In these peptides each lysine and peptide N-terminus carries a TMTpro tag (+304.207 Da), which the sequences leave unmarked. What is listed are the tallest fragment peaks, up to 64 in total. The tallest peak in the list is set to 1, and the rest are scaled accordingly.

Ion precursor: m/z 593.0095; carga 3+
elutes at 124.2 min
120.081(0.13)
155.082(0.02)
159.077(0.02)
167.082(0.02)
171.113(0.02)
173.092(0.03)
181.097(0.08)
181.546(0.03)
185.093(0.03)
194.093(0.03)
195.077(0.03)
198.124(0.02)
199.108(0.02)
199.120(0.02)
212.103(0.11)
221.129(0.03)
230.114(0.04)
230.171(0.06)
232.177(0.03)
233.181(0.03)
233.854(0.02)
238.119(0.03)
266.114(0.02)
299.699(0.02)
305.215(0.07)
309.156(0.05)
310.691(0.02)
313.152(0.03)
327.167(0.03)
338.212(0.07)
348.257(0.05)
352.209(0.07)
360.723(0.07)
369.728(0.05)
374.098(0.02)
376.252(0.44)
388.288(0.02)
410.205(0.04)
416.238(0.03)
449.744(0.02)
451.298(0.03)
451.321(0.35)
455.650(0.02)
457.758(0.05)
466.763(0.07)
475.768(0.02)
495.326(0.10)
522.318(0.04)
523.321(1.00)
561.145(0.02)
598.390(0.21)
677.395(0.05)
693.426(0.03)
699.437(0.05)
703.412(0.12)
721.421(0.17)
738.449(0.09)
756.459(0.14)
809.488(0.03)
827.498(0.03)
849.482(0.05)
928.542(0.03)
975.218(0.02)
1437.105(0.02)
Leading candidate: AFPTQTAGTFK
Confidence in the match: 99%
Modified residues: only the fixed ones | Formula: C70[13C]14H131N15[15N]4O22 | Theoretical neutral mass: 1776.0067 Da | Backbone bonds with an ion: 9 of 10 | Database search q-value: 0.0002 | Protein: BAR/IMD domain-containing adapter protein 2 (Baiap2, Q8BKX1) | Protein's organism: Mus musculus | Measured neutral mass: 1776.007 Da | Residues whose order the peaks leave open: P3-T4
Ion assignments: b(2) at 523.321, b(1) at 376.252, y(1) at 451.321, y(2) at 598.390, b(4) at 721.421, y(4) at 756.459, immonium F at 120.081, b(4)-H2O at 703.412, int(TQ-H2O) at 212.103, a(2) at 495.326, y(4)-H2O at 738.449, int(PT-H2O) at 181.097, cleaved tag at 305.215, y(4)-H2O^2+ at 369.728, b(5) at 849.482, a(1) at 348.257, y(3) at 699.437, int(PTQ-H2O) at 309.156, int(TQ) at 230.114, int(TA) at 173.092, y(6) at 928.542, int(PTQ) at 327.167, a(4) at 693.426, y(5)-H2O at 809.488, y(5) at 827.498, int(GT) at 159.077, y(2)^2+ at 299.699, int(PT) at 199.108, int(PT-CO) at 171.113, int(TA-H2O) at 155.082

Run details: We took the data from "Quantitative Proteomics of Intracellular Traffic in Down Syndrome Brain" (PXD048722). The sample comes from Mus musculus. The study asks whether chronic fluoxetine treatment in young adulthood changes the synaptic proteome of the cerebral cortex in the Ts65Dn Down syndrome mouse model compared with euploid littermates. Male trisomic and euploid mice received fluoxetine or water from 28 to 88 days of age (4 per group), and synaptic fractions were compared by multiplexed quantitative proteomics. Experimental condition: strain: Ts65Dn x B6C3F1 offspring; material: cerebral cortex synaptic fraction; extract: Triton-insoluble synaptic fraction. The proteins had been digested by trypsin. MS used: Orbitrap Fusion.